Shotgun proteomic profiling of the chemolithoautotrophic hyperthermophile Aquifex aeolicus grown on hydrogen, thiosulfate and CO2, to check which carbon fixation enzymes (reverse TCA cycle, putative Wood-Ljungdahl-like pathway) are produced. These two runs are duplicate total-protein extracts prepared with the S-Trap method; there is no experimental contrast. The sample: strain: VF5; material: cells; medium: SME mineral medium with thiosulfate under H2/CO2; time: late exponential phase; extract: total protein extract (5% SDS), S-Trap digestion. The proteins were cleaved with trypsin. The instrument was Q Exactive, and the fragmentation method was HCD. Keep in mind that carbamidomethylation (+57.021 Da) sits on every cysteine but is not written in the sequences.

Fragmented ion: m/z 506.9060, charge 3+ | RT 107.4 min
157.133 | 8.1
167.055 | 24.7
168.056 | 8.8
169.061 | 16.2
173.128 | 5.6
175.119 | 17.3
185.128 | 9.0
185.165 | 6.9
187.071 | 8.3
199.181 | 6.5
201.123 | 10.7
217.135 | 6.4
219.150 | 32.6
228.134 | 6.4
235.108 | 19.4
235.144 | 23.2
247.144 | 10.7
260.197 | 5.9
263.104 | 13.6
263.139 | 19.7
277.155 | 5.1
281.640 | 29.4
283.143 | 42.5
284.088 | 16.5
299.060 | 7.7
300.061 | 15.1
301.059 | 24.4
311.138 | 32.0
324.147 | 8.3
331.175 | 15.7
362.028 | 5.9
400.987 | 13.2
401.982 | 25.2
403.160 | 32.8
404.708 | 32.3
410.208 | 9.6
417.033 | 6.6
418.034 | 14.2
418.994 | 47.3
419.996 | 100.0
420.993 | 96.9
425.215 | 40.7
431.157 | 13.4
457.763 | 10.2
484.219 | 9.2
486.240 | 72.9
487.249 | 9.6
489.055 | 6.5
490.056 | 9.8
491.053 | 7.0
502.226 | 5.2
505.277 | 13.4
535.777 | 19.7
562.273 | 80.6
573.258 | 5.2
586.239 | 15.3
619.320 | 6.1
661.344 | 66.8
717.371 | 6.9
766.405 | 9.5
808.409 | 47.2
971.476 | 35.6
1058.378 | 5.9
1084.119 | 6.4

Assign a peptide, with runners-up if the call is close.
EGDFVYFVHSYR
P(correct): 99%

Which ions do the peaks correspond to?
562.273 (y4); 486.240 (y7²⁺); 661.344 (y5); 808.409 (y6); 425.215 (y3); 971.476 (y7); 404.708 (y6²⁺); 281.640 (y4²⁺); 535.777 (y8²⁺); 175.119 (y1); 284.088 (b3-H2O); 169.061 (b2-H2O); 331.175 (y5²⁺); 431.157 (b4-H2O); 410.208 (internal-FVY); 187.071 (b2)

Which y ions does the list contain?
y1, y3, y4, y5, y6, y7 and y8.

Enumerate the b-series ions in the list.
b2.